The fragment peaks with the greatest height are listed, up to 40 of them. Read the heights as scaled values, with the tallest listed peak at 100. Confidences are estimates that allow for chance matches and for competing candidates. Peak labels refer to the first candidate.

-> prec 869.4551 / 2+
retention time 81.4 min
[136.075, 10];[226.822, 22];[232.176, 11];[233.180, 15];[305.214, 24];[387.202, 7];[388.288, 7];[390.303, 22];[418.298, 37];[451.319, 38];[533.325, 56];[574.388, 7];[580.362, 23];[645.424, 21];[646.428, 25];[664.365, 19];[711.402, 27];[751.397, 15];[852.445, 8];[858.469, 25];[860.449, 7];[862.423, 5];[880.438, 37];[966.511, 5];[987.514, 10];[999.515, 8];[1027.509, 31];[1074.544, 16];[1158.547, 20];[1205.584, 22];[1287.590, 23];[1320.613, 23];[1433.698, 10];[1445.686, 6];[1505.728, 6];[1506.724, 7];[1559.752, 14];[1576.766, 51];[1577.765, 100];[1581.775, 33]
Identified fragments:
ion	m/z
intact tag	305.214
a1	390.303
b1	418.298
y1	451.319
b2	533.325
y2	580.362
b3	664.365
y3	711.402
b4	751.397
a5	852.445
y4	858.469
p-H2O^2+	860.449
b5-H2O	862.423
b5	880.438
y5	987.514
a6	999.515
b6	1027.509
y6	1074.544
b7	1158.547
y7	1205.584
b8	1287.590
y8	1320.613
Proposed sequence: [TMTpro]-IDMSEFMEK[TMTpro] [99%]
PTMs: a TMTpro tag on the N-terminus and a TMTpro tag on K9 | Intensity explained: 58% | Cleavages seen: 8 of 8 | Measured neutral mass: 1736.896 Da | Order not fixed by the main ion series: none

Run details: The protein sample was treated with trypsin for digestion. These spectra were measured on Orbitrap Fusion Lumos.